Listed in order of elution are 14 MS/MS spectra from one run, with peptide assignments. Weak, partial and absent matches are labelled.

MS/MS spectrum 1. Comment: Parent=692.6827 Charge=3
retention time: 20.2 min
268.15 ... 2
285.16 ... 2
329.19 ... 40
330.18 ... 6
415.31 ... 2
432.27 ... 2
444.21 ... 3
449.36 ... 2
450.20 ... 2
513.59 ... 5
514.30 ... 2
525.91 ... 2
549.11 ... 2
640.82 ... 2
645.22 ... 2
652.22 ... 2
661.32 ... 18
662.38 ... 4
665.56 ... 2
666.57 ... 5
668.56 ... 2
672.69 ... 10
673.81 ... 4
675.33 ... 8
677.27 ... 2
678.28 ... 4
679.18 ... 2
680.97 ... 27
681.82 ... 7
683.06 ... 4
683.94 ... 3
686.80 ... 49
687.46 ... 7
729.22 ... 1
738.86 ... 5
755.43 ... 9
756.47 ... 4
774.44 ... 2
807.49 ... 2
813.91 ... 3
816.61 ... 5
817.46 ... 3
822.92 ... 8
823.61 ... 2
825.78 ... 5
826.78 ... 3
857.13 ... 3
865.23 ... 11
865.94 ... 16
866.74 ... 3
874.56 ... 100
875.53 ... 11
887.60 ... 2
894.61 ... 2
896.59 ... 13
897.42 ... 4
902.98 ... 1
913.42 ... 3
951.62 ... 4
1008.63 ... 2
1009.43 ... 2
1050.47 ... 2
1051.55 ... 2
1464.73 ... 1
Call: QRFPPETGHPSLQ[Deamidated]RDGPR - 95%
Mass error: -1.6 ppm
Matched intensity: 59%
Bonds covered: 9 of 17
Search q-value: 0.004
Protein: Isthmin-1 (Ism1, A2ATD1)
Ions assigned: b(15)++ (874.56); precursor-H2O+++ (686.80); y(3)+ (329.19); y(12)++ (661.32); y(16)++ (896.59); b(15)-H2O++ (865.23); b(6)+ (755.43); y(15)++ (822.92); b(13)++ (738.86); b(17)++ (951.62); b(6)+ isotope (756.47); y(15)-H2O++ (813.91); b(8)+ (913.42); y(4)+ (444.21); b(2)+ (285.16); b(2)-NH3+ (268.15); y(16)-H2O++ (887.60); b(9)+ (1050.47); b(3)+ (432.27)

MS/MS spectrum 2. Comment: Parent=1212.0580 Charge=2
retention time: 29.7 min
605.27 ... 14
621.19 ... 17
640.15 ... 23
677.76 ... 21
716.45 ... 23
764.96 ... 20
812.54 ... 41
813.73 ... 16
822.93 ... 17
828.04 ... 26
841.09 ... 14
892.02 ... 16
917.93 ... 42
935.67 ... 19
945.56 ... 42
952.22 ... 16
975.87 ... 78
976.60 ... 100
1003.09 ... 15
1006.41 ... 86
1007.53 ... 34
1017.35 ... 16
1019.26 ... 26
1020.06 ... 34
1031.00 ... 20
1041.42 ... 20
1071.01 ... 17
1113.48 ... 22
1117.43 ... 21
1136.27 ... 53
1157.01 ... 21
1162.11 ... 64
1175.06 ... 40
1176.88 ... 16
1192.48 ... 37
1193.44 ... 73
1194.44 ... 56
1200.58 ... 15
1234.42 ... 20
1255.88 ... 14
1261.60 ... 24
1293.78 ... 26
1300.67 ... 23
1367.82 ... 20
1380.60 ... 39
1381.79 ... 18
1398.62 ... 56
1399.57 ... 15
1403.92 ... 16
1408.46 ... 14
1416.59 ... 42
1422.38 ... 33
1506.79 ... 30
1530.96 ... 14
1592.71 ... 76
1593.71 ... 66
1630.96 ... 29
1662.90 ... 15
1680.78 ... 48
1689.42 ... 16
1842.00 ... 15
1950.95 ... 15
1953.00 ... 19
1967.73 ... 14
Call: VVDGTPC[+71.0371]SPDSTSVC[+71.0371]VQGQC[+71.0371]VK at M+1 - 90%
Protein: A disintegrin and metalloproteinase with thrombospondin motifs 1 (Adamts1, P97857)
Ions assigned: y(8)+ (1006.41); y(17)++ (975.87); y(14)+ (1592.71); y(14)+ isotope (1593.71); y(21)++ (1162.11); b(14)-H2O+ (1398.62); b(14)+ (1416.59); y(12)+ (1380.60); y(10)+ (1192.48); y(8)+ isotope (1007.53); y(12)+ isotope (1381.79); y(17)+ (1950.95); b(14)-H2O+ isotope (1399.57); y(5)+ (605.27)

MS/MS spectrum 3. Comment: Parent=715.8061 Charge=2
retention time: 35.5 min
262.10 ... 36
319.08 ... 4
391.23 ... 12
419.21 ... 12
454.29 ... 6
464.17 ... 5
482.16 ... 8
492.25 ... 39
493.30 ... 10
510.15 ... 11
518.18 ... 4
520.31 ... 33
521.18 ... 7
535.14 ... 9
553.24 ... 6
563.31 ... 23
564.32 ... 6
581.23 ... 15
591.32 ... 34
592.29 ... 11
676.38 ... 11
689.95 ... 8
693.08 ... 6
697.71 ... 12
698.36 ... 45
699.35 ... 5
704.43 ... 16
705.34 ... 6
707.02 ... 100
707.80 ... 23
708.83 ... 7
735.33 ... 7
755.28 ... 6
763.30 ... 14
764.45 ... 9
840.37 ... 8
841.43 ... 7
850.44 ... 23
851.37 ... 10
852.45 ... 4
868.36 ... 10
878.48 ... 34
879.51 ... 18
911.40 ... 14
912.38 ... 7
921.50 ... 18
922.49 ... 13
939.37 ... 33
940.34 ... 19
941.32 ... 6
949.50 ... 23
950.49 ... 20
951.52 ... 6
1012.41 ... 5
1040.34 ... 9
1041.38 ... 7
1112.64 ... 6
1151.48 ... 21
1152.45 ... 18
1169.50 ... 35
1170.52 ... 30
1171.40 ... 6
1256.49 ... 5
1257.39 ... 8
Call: unassigned

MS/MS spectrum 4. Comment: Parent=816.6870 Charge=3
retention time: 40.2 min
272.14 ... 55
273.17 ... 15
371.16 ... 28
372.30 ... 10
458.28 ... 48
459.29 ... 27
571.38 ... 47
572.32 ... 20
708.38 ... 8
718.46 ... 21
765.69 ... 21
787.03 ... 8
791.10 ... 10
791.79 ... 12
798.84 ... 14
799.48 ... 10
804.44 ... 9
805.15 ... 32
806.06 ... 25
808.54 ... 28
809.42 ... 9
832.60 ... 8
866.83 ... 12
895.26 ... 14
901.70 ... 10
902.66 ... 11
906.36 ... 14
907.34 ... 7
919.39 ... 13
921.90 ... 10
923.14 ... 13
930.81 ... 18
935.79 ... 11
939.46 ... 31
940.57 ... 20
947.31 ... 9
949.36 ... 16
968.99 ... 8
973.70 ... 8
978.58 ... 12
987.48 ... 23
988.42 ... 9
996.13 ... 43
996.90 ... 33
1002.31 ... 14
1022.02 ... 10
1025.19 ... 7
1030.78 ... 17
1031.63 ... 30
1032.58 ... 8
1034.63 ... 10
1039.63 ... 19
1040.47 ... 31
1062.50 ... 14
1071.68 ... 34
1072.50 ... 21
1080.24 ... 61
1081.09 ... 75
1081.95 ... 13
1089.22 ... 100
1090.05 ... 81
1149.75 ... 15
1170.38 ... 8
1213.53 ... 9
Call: SGDQDDKYDSTSDDSNFLSVPR - 99%
Mass error: +1.3 ppm
Matched intensity: 33%
Bonds covered: 9 of 21
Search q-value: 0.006
Protein: Isthmin-1 (Ism1, A2ATD1)
Ions assigned: b(20)++ (1089.22); y(2)+ (272.14); y(4)+ (458.28); y(5)+ (571.38); b(18)++ (996.13); b(17)++ (939.46); y(3)+ or b(4)-NH3+ (371.16); y(6)+ (718.46); y(5)+ isotope (572.32); b(19)++ (1039.63); y(8)+ (919.39); y(9)+ (1034.63); y(17)++ (973.70); y(7)+ (832.60)

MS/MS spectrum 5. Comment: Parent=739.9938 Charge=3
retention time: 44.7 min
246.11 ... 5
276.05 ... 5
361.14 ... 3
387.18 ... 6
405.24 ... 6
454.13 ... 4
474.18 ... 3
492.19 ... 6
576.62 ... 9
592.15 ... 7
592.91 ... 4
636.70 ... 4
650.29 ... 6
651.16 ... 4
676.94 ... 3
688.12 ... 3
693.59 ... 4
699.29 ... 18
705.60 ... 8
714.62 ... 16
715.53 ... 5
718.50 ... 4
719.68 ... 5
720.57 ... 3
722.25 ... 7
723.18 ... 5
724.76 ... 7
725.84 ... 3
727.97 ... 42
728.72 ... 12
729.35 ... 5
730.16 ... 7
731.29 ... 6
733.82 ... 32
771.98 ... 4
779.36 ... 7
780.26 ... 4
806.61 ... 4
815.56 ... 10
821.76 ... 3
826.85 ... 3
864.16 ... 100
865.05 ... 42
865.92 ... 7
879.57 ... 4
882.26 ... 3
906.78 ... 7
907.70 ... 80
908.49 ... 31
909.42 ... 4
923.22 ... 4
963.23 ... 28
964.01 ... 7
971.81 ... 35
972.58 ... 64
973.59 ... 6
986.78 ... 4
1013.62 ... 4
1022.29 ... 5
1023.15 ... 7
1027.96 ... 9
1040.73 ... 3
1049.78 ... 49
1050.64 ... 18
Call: C[+71.0371]TESPSDEDYIKQ[+0.9840]FQEAR - 50%; or C[+71.0371]TESPSDEDYIKQFQ[+0.9840]EAR - 35%
Protein: Isthmin-1 (Ism1, A2ATD1)
Ions assigned under the best match: y(14)++ (864.16); y(15)++ or y(7)+ (907.70); y(16)++ (971.81); y(16)-H2O++ (963.23); y(11)++ (714.62); y(13)++ (815.56); y(14)+++ (576.62); y(11)-H2O++ (705.60); y(6)+ (779.36); b(3)-H2O+ (387.18); b(3)+ (405.24); b(4)+ (492.19); y(5)+ (650.29); y(2)+ (246.11); b(2)+ (276.05); y(6)+ isotope (780.26); y(12)++ (771.98); b(4)-H2O+ (474.18)

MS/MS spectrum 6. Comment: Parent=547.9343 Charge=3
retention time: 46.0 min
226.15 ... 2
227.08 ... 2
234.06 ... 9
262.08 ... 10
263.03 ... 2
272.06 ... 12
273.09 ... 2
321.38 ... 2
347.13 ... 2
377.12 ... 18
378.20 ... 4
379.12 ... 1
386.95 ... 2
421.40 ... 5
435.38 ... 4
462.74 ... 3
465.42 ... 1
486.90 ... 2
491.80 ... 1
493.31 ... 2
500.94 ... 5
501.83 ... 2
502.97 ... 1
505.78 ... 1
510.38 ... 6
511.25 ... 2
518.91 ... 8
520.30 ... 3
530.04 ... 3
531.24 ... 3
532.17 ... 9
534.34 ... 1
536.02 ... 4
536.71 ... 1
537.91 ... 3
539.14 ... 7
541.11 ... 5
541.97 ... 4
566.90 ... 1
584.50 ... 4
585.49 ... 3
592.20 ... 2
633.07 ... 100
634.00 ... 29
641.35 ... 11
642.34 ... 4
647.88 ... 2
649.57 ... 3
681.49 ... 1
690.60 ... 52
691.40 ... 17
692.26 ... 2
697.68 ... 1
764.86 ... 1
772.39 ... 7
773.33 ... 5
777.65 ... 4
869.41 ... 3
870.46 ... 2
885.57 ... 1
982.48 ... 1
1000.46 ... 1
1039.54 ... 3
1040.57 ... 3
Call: SC[+71.0371]DPKGPLMMYISK at M+1 - 90%
Protein: Elongation factor 2 (Eef2, P58252)
Ions assigned: y(11)++ (633.07); y(12)++ (690.60); b(3)+ (377.12); y(5)+ (641.35); b(2)+ (262.08); y(2)+ or a(2)+ (234.06); y(13)+++ (518.91); y(6)+ (772.39); y(4)+ (510.38); b(9)++ (500.94); y(6)+ isotope (773.33); b(8)++ (435.38); y(10)++ (584.50); b(3)+ isotope (378.20); b(8)+ (869.41); y(9)++ (520.30); y(9)+ (1039.54); b(8)+ isotope (870.46); y(4)-NH3+ (493.31); b(9)+ (1000.46)

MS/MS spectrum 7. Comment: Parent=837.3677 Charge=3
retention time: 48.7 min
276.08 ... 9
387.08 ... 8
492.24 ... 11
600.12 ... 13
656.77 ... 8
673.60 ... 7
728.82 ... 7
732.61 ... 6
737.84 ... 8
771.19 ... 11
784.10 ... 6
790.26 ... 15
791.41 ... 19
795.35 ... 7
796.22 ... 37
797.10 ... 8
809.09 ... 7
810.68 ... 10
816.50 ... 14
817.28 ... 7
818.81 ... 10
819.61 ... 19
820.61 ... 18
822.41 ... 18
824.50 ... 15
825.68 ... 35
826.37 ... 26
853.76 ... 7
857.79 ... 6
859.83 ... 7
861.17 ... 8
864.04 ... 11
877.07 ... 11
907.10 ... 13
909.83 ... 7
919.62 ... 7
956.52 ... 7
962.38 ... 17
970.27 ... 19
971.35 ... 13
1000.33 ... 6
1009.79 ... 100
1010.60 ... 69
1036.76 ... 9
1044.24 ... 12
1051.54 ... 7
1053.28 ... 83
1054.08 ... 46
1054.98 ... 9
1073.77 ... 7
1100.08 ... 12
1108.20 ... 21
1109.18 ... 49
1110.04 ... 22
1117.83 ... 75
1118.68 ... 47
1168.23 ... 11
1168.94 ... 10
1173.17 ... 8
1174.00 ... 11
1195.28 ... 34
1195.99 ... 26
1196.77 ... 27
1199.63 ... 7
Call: C[+71.0371]TESPSDEDYIKQFQEAREY at M+1 - 85%
Protein: Isthmin-1 (Ism1, A2ATD1)
Ions assigned: y(16)++ (1009.79); y(17)++ (1053.28); y(18)++ (1117.83); b(7)+ (791.41); b(10)++ or y(9)++ (600.12); b(18)++ (1100.08); b(4)+ (492.24); y(19)++ (1168.23); b(2)+ (276.08); b(3)-H2O+ (387.08); y(11)++ (737.84); y(16)+++ (673.60); y(11)-H2O++ (728.82); y(13)++ (859.83); b(14)++ (857.79)

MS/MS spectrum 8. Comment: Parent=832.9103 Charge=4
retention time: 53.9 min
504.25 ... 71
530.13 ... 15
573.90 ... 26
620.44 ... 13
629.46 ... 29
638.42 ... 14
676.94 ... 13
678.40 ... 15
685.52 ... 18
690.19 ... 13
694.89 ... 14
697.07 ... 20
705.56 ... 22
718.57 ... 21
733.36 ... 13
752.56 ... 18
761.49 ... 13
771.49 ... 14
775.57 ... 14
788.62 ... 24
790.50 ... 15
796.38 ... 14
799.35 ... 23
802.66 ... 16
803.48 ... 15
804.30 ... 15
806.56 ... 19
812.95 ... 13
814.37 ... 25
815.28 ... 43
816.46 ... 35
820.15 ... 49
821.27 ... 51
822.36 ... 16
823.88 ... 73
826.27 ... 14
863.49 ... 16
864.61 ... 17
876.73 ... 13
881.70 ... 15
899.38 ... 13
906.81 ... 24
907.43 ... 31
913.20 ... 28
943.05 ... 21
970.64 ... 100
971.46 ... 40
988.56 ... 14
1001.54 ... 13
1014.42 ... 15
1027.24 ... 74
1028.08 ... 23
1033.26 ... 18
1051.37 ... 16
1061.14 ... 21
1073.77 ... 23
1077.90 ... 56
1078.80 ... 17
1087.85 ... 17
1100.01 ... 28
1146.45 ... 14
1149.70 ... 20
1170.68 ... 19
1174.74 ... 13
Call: LC[+71.0371]DKTTPTGWTLDQC[+71.0371]IQTGVDNPGHPFIK at M+1 - 90%
Protein: Creatine kinase U-type, mitochondrial (Ckmt1, P30275)
Ions assigned: y(17)++ (970.64); y(18)++ (1027.24); y(4)+ (504.25); y(19)++ (1077.90); y(16)++ (913.20); y(20)++ (1170.68); b(13)++ (752.56); b(9)+ (988.56); b(11)++ (638.42); b(12)++ (694.89); b(6)+ (733.36)

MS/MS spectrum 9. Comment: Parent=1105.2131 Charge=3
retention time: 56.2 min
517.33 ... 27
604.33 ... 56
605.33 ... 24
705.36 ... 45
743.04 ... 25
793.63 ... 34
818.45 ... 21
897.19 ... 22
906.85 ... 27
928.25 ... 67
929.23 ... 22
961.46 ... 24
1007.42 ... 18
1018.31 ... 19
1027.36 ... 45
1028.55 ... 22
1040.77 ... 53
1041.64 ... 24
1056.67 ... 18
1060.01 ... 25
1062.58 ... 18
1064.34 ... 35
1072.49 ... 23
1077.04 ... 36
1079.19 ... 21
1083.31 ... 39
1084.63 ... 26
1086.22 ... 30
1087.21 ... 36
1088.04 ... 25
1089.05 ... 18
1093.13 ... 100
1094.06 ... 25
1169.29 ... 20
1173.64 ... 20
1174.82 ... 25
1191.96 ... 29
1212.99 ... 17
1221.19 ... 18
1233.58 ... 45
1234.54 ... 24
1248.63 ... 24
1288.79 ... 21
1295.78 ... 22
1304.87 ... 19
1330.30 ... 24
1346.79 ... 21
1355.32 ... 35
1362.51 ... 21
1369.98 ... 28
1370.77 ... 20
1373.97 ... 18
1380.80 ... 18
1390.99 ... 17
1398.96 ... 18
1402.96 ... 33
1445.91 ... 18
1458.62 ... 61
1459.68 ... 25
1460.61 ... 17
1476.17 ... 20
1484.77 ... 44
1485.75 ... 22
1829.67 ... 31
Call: FGAMGGGGPSAAGGGTPQPTATPTLNQLLTSPSSAR at M+1 - 80%; or FGAMGGGGPSAAGGGTPQ[Deamidated]PTATPTLNQLLTSPSSAR - 5%
Protein: AT-rich interactive domain-containing protein 1A (Arid1a, A2BH40)
Ions assigned under the best match: y(18)++ (928.25); b(18)+ (1458.62); y(6)+ (604.33); y(20)++ (1040.77); y(7)+ (705.36); b(16)+ (1233.58); y(14)+ (1484.77); b(30)++ (1355.32); y(15)++ (793.63); b(27)++ (1191.96); y(5)+ (517.33); y(14)++ (743.04); b(18)+ isotope (1459.68); y(6)+ isotope (605.33); b(16)+ isotope (1234.54); b(12)+ (961.46); b(29)-H2O++ (1295.78); y(14)+ isotope (1485.75); y(8)+ (818.45); y(11)+ (1173.64); b(29)++ (1304.87); b(13)+ (1018.31); b(31)++ (1398.96)

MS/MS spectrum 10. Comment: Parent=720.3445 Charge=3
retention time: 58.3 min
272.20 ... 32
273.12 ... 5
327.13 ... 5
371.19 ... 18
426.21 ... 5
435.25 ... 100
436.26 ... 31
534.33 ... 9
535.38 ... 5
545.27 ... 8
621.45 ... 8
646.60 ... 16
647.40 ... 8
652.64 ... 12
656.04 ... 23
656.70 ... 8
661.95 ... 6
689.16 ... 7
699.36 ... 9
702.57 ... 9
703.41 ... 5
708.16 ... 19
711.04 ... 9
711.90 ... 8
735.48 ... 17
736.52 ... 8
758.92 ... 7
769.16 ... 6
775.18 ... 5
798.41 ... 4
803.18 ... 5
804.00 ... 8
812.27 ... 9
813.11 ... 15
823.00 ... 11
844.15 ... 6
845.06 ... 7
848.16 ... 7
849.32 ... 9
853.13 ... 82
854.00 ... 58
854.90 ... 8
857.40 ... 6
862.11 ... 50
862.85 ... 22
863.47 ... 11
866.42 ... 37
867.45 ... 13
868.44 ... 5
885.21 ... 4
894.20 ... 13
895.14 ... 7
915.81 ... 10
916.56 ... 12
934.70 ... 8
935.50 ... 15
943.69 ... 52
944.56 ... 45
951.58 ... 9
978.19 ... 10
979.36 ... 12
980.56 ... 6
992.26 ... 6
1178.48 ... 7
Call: SSPVC[+71.0371]GSGMTSLLMNSVYPR at M+2 - 90%
Protein: Peroxidasin homolog (Pxdn, Q3UQ28)
Ions assigned: y(3)+ (435.25); b(17)-H2O++ (853.13); y(17)++ or b(18)++ (943.69); b(17)++ (862.11); y(7)+ (866.42); y(2)+ (272.20); y(3)+ isotope (436.26); b(4)+ (371.19); y(6)+ (735.48); b(13)++ (646.60); y(7)+ isotope (867.45); y(16)++ (894.20); y(7)-NH3+ or a(9)+ (849.32); b(16)++ (812.27); y(4)+ (534.33); y(5)+ (621.45); y(6)+ isotope (736.52); b(5)+ (545.27); b(7)+ (689.16); b(12)+ (1178.48)

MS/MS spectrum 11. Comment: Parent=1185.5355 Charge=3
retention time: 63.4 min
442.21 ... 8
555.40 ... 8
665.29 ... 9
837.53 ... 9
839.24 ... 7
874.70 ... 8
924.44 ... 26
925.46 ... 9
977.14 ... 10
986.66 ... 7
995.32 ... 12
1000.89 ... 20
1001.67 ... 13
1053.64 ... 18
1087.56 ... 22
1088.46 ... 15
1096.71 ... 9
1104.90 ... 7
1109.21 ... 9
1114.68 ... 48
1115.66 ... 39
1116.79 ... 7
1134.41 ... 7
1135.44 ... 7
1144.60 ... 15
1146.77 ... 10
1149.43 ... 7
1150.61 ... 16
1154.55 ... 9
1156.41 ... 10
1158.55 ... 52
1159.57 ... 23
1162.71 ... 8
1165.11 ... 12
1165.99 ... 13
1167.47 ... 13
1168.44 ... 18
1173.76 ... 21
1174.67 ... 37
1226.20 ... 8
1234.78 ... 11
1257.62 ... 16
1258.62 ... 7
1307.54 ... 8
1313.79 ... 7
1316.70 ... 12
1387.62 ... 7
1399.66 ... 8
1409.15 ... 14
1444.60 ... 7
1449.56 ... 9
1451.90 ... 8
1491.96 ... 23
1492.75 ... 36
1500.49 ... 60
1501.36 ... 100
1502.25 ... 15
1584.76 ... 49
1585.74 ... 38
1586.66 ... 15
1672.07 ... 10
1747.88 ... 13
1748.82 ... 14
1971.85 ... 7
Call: YMHKVINDLPSC[+47.9847]PC[+71.0371]SYPTEVAYSTADIFDR - 30%
Ions assigned: y(10)+ (1158.55); y(14)+ (1584.76); b(9)+ (1114.68); b(9)+ isotope (1115.66); y(14)+ isotope (1585.74); y(8)+ (924.44); y(10)+ isotope (1159.57); y(9)+ (1087.56); y(18)++ (1053.64); y(11)+ (1257.62); y(9)+ isotope (1088.46); y(15)+ isotope (1748.82); y(15)+ (1747.88); b(21)++ (1234.78); b(16)-H2O++ (977.14); y(8)+ isotope (925.46); y(7)+ (837.53); y(5)+ (665.29); b(12)+ (1449.56); y(15)++ (874.70); y(11)+ isotope (1258.62); b(19)++ (1149.43)

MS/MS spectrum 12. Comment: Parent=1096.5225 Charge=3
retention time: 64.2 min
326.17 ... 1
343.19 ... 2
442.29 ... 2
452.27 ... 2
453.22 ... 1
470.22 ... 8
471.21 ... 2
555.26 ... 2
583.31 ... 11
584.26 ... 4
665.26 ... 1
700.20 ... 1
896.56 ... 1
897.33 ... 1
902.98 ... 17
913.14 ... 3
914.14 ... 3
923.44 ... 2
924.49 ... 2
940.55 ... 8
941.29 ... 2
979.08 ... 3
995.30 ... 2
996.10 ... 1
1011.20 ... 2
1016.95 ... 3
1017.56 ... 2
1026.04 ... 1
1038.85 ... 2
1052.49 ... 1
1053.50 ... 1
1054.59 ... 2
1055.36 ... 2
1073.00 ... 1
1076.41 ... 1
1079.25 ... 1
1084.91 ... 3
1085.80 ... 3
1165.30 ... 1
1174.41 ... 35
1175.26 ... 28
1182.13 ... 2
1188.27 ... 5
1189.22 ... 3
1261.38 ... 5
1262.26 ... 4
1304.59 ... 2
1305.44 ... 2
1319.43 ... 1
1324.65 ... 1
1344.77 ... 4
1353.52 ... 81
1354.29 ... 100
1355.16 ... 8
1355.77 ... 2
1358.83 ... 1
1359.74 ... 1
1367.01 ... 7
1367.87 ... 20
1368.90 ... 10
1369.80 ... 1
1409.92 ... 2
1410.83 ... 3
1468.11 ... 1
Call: [+27.9949]-VINDLPSC[+71.0371]PC[+71.0371]SYPTEVAYSTADIFDRIK - 35%
Ions assigned: y(23)++ (1353.52); y(20)++ (1174.41); b(5)+ (583.31); b(4)+ (470.22); y(21)++ (1261.38); b(5)+ isotope (584.26); b(4)+ isotope (471.21); y(17)++ (995.30); b(8)+ (941.29)

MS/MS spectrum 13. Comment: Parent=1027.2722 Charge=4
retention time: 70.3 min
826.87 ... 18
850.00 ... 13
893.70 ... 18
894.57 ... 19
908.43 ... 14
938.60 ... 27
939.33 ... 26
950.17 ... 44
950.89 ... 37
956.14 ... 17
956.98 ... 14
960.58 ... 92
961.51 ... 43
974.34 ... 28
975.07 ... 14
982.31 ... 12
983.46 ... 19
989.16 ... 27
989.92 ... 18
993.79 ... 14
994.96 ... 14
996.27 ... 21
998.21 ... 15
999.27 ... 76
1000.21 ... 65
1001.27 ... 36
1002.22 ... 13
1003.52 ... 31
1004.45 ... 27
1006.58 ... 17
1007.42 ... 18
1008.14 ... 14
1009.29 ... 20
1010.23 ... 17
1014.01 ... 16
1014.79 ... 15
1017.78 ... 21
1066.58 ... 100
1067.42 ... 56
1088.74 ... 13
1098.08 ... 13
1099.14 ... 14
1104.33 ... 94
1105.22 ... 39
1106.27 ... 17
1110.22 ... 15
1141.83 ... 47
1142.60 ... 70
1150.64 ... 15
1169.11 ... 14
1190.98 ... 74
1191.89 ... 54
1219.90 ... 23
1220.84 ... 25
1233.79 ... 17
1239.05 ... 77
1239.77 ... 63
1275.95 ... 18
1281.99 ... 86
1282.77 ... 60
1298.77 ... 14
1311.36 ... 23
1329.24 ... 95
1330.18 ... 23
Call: C[+71.0371]SEGSFLLTTFPRPVTVEPMDQLDDEEGLPEKLVIK at M+2 - 55%
Ions assigned: y(34)+++ (1281.99); y(30)+++ (1141.83); y(25)+++ (950.17); b(8)+ (908.43)

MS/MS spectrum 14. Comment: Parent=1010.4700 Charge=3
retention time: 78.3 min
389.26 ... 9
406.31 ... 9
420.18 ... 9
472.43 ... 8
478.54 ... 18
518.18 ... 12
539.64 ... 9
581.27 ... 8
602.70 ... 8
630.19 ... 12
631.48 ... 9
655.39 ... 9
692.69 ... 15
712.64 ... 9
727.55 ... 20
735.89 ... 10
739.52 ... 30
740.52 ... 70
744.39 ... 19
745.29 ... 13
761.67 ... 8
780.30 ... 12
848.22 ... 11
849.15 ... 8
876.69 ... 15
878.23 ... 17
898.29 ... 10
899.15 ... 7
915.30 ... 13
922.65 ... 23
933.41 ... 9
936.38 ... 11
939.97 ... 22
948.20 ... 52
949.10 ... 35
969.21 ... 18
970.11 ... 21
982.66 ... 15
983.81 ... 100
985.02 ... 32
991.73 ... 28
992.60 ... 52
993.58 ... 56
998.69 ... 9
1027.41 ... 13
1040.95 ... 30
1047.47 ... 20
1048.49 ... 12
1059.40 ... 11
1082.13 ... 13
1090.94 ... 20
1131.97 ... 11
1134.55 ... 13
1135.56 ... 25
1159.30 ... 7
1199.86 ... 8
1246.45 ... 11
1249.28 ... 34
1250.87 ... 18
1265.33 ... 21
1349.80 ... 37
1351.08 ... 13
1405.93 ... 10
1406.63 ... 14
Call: SMLSLESTTLAAQHC[+71.0371]C[+71.0371]YGDN[+0.9840]MQLITR - 50%; or SMLSLESTTLAAQHC[+71.0371]C[+71.0371]YGDNMQ[+0.9840]LITR - 35%
Ions assigned under the best match: y(16)++ (983.81); y(15)++ (948.20); y(23)++ (1349.80); y(21)++ (1249.28); y(17)++ (1040.95); b(17)++ or y(8)+ (991.73); y(18)++ (1090.94); y(6)-NH3+ (744.39); b(17)-H2O++ (982.66); y(7)+ (876.69); y(24)++ (1406.63); b(11)+ (1134.55); y(12)++ (780.30); y(5)+ (630.19); b(14)++ (735.89); y(3)+ (389.26); y(19)+++ or y(6)+ (761.67)

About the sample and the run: Sample species: Mus musculus. Conditions of this sample: material: purified recombinant protein (ISM1-His); genotype: recombinant His-tagged Ism1; method: LC-MS, 6220 time-of-flight. Enzymatic digestion was performed using trypsin. The experiment used CID for fragmentation. Fragment m/z values are accurate only to about 0.5.